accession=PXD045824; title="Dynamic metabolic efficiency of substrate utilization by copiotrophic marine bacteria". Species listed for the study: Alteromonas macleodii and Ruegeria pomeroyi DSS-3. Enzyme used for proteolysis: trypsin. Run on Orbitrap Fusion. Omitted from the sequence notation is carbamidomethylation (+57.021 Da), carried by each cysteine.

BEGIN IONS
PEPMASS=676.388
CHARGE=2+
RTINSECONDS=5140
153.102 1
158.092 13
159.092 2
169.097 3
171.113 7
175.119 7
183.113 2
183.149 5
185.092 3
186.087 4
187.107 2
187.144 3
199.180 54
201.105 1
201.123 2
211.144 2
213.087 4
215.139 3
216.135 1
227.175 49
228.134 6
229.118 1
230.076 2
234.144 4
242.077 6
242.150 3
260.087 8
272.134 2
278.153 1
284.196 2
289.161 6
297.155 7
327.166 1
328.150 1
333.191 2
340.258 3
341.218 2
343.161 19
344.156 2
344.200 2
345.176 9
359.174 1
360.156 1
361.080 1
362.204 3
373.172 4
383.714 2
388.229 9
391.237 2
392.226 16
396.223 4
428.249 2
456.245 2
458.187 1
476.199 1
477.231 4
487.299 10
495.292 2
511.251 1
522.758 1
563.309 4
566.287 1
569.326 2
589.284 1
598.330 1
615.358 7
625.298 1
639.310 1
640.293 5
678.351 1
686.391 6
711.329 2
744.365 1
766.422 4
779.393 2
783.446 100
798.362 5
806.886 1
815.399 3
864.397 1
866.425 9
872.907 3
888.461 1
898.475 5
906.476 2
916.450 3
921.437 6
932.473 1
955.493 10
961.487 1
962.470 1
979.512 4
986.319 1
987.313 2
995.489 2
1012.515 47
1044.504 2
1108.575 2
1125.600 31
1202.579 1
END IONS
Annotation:
| m/z | ion |
|---|---|
| 175.119 | y1 |
| 289.161 | y2 |
| 388.229 | y3 |
| 487.299 | y4 |
| 615.358 | y5 |
| 686.391 | y6 |
| 783.446 | y7 |
| 392.226 | y7²⁺ |
| 898.475 | y8 |
| 955.493 | y9 |
| 1012.515 | y10 |
| 1125.600 | y11 |
| 563.309 | y11²⁺ |
| 227.175 | b2 |
| 340.258 | b3 |
| 569.326 | b6 |
| 158.092 | y1-NH3 |
| 272.134 | y2-NH3 |
| 598.330 | y5-NH3 |
| 766.422 | y7-NH3 |
| 383.714 | y7-NH3²⁺ |
| 995.489 | y10-NH3 |
| 1108.575 | y11-NH3 |
| 199.180 | a2 |
| 169.097 | int. PA |
| 171.113 | int. LG |
| 185.092 | int. DP-CO |
| 213.087 | int. DP |
| 228.134 | int. QV |
| 230.076 | int. GGD |
| 284.196 | int. LLG |
| 297.155 | int. PAQ |
| 341.218 | int. LLGG |
| 343.161 | int. LGGD |
| 396.223 | int. PAQV |
| 495.292 | int. PAQVV |
Peptide: LLLGGDPAQVVNR
Confidence in the match: 99%
Elemental formula: C59H102N18O18
Calculated monoisotopic mass: 1350.7619 Da
Bond coverage: 11 of 12
Protein: Acetoacetyl-CoA synthase (SPO1959, Q5LS11)
Position in protein: 621-633
Organism: Ruegeria pomeroyi
Observed mass: 1350.761 Da
Probably co-isolated: NAPDFLRDTAQSAYDQSK [z=3] - b2 186.087, y2 234.144, y3 362.204, y4 477.231, y5 640.293, y6 711.329, y7 798.362